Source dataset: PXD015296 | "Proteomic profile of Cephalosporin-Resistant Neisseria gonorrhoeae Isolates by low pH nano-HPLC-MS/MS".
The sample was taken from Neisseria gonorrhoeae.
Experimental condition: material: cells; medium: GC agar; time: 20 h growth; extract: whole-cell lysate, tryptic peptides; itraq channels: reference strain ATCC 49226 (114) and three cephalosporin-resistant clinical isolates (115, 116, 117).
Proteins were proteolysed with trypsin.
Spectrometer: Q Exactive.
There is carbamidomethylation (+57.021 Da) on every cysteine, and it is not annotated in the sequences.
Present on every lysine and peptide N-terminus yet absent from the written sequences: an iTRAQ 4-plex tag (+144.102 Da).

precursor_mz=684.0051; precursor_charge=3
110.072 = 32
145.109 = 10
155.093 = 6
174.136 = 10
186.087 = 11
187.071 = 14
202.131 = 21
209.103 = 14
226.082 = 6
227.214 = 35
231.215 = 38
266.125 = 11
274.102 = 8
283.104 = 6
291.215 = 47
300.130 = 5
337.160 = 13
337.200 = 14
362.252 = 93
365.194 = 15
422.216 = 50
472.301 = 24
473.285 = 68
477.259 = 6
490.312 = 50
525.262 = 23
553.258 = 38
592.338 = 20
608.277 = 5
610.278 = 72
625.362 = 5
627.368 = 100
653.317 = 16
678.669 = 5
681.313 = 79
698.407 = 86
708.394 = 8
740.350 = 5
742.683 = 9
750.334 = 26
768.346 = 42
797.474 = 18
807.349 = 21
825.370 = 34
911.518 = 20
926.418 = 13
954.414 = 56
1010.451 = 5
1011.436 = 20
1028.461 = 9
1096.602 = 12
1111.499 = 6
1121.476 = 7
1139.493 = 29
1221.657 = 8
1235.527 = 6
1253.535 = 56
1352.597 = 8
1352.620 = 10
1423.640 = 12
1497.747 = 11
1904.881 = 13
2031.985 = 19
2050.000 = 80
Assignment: GYGMGASGEGQNVAHQAK - 99%
Modifications: only the fixed ones; Mass error: -0.3 ppm; Share of listed intensity explained: 86%; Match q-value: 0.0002; Precursor neutral mass: 2048.993 Da; Stretches of unproven order: none
Annotated peaks: immonium H at 110.072, tag ion at 145.109, a1 at 174.136, internal GQ at 186.087, internal GE at 187.071, b1 at 202.131, internal AH at 209.103, internal HQ at 266.125, internal SGE at 274.102, y1 at 291.215, internal GQN at 300.130, internal AHQ at 337.160, a2 at 337.200, y2 at 362.252, b2 at 365.194, b3 at 422.216, y3-H2O at 472.301, y3-NH3 at 473.285, y3 at 490.312, a4 at 525.262, b4 at 553.258, b5 at 610.278, y4 at 627.368, a6 at 653.317, b6 at 681.313, y5 at 698.407, a7 at 740.350, b7-H2O at 750.334, b7 at 768.346, y6 at 797.474, b8 at 825.370, y7 at 911.518, a9 at 926.418, b9 at 954.414, b10 at 1011.436, y9 at 1096.602, a11 at 1111.499, b11-H2O at 1121.476, b11 at 1139.493, b12-H2O at 1235.527, b12 at 1253.535, b13 at 1352.597, b14 at 1423.640, y14 at 1497.747, precursor at 2050.000